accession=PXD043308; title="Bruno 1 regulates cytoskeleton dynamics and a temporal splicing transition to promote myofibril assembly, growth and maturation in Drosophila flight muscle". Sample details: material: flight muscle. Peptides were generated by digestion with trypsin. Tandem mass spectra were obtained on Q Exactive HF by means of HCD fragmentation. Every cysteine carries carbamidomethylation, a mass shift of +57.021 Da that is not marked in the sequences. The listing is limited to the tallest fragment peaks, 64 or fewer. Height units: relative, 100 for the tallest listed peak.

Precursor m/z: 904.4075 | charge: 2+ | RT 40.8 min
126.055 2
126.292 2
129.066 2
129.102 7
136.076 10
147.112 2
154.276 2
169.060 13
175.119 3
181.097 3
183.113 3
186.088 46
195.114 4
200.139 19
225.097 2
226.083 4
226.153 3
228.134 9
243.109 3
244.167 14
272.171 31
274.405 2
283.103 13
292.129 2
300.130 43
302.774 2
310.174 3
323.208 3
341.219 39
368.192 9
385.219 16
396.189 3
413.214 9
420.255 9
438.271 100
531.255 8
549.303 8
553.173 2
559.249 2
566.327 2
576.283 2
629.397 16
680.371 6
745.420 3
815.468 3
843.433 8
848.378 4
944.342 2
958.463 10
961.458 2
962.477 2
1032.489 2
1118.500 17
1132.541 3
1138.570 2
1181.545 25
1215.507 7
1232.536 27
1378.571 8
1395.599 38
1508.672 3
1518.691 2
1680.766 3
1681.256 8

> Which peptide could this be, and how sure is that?
GQNIYNCDYNQPPPK
Probability correct: 99%
Alternatives: none

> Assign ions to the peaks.
147.112,y1 +K
244.167,y2 +P
341.219,y3 +P
438.271,y4 +P
566.327,y5 +Q
680.371,y6 +N
843.433,y7 +Y
958.463,y8 +D
1118.500,y9 +C
1232.536,y10 +N
1395.599,y11 +Y
1508.672,y12 +I
186.088,b2 +GQ
300.130,b3 +N
413.214,b4 +I
576.283,b5 +Y
129.102,y1-18
226.153,y2-18
323.208,y3-18
549.303,y5-17
1215.507,y10-17
1378.571,y11-17
169.060,b2-17
283.103,b3-17
396.189,b4-17
559.249,b5-17
385.219,a4
195.114,int PP
200.139,int NI-28
228.134,int NI
243.109,int QN
553.173,int YNCD
136.076,Y immonium

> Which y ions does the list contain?
y1, y2, y3, y4, y5, y6, y7, y8, y9, y10, y11 and y12.

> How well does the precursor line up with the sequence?
Expected m/z 904.4070; deviation +0.5 ppm.

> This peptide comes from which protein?
Sodium/potassium-transporting ATPase subunit beta-2 (nrv2, Q24048), residues 147 to 161.